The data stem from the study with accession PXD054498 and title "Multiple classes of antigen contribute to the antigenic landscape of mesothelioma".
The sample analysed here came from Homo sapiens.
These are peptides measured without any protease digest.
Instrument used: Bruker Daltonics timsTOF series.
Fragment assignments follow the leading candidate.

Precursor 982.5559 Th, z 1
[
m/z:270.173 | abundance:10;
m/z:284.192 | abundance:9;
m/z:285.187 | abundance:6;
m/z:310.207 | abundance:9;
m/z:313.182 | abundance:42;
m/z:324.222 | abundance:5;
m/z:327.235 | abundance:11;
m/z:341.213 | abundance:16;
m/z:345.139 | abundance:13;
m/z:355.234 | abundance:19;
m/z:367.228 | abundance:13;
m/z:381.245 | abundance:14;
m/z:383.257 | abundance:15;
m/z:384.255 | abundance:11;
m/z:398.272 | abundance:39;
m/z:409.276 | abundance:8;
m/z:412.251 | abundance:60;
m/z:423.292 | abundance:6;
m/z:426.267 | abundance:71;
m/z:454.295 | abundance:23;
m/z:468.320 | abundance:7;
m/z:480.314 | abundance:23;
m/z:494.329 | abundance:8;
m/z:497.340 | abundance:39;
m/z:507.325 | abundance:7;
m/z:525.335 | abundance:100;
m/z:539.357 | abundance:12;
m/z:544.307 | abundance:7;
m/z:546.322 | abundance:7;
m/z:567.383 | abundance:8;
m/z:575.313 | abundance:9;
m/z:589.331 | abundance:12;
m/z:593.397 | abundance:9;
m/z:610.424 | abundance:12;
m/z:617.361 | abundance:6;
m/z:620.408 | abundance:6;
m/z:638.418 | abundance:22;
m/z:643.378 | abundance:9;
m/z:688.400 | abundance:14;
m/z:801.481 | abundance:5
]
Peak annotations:
345.139,y2 +YY
313.182,b3 +AQL
426.267,b4 +L
525.335,b5 +V
638.418,b6 +L
801.481,b7 +Y
507.325,b5-H2O
620.408,b6-H2O
285.187,a3
398.272,a4
497.340,a5
610.424,a6
355.234,internal-QLL
454.295,internal-QLLV
Rank 1: AQLLVLYY (70%); else AAIGLVIYY (20%)
More than one sequence is compatible with the scan.